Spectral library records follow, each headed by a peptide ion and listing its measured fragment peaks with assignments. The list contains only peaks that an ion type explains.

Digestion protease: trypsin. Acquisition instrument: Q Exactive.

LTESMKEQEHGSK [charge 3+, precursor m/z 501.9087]
102.055 26 imm E
104.053 39 imm M
110.071 460 imm H
129.102 999 y1-H2O
130.086 54 y1-NH3
147.112 61 y1
187.144 139 a2
195.087 32 HG internal
197.128 92 b2-H2O
203.102 123 TE-CO internal
215.138 41 b2
231.097 116 TE internal
234.142 19 y2
291.166 141 y3
300.118 45 TES-H2O internal
318.129 42 TES internal
428.223 103 y4
537.253 38 y9^2
557.261 29 y5
636.285 37 y11-H2O^2
645.289 28 y11^2
685.319 38 y6
796.356 24 y7-H2O
814.364 131 y7
942.459 68 y8
1160.532 171 y10
1390.610 103 y12
Reliability: confident, 99%

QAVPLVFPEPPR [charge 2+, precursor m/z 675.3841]
101.071 55 a1
120.081 235 imm F
158.092 37 y1-NH3
172.109 163 a2
175.119 162 y1
182.093 168 b2-H2O
183.077 35 b2-NH3
183.149 165 PL-CO internal
197.128 20 VP internal
200.103 252 b2
211.145 210 PL internal
227.102 39 PE internal
281.161 89 b3-H2O
282.145 105 b3-NH3
299.172 222 b3
310.214 106 VPL internal
352.198 148 y3-NH3
369.226 292 y3
595.320 164 y5
742.386 193 y6
1051.594 999 y9
Reliability: confident, 99%

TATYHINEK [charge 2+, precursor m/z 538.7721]
110.072 174 imm H
129.102 426 y1-H2O
130.086 185 y1-NH3
136.075 125 imm Y
145.096 999 a2
147.112 118 y1
173.092 513 b2
390.196 340 y3
640.333 215 y5
Reliability: fairly confident, 95%

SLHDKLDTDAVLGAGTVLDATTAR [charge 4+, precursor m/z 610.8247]
173.129 127 a2
175.119 79 y1
201.124 78 b2
229.118 40 LD internal
347.204 70 y3
448.253 168 y4
501.279 39 y5-H2O
504.245 41 b9-H2O^2
519.290 505 y5
616.305 51 y6-H2O
634.316 999 y6
694.388 38 b6
729.390 46 y7-H2O
747.401 759 y7
809.417 42 b7
846.471 105 y8
1025.484 99 b9
1078.514 147 b10-H2O
1096.529 452 b10
1167.605 116 a11
1195.598 604 b11
1308.686 172 b12
1365.705 187 b13
1576.802 40 b16-H2O
Reliability: confident, 99%

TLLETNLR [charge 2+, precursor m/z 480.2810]
74.061 44 a1
84.045 29 imm E-H2O
86.097 292 imm L/I
158.093 16 y1-NH3
175.119 76 y1
187.144 924 a2
197.129 15 b2-H2O
215.139 260 b2
216.098 21 TN internal
243.135 34 LE internal
271.177 20 y2-NH3
385.219 27 y3-NH3
402.246 23 y3
486.267 11 y4-NH3
503.294 275 y4
614.327 73 y5-H2O
632.337 447 y5
727.410 30 y6-H2O
728.399 35 y6-NH3
745.421 999 y6
858.504 29 y7
Reliability: fairly confident, 95%